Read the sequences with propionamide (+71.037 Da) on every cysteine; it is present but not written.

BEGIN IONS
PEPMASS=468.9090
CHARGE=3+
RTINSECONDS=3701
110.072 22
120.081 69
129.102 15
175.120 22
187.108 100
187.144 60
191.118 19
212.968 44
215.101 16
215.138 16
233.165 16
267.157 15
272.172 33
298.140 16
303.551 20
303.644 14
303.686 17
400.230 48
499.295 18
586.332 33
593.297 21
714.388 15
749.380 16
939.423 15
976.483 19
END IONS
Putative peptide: DVTIFDQSVQPR 99%
Mods: none
Formula: C61H97N17O21
Calculated monoisotopic mass: 1403.7045 Da
Precursor mass error: +0.5 ppm
Protein match: Low-density lipoprotein receptor-related protein 2 (LRP2, F1N6H1)
Protein positions: 2321-2332
Neutral mass: 1403.705 Da
Residues the ladder does not order: D1-V2, T3-I4, F5-D6
Matched peaks: 120.08 (imm. F) | 175.12 (y1) | 187.11 (a2) | 187.14 (internal TI-CO) | 215.10 (b2) | 215.14 (internal TI) | 272.17 (y2) | 298.14 (b3-H2O) | 400.23 (y3) | 499.30 (y4) | 586.33 (y5) | 714.39 (y6) | 976.48 (y8)

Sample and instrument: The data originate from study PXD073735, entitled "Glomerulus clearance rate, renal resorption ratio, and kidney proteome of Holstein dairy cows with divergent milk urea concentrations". The analysed material came from Bos taurus. Digest: trypsin. The mass spectrometer used for acquisition was Q Exactive HF.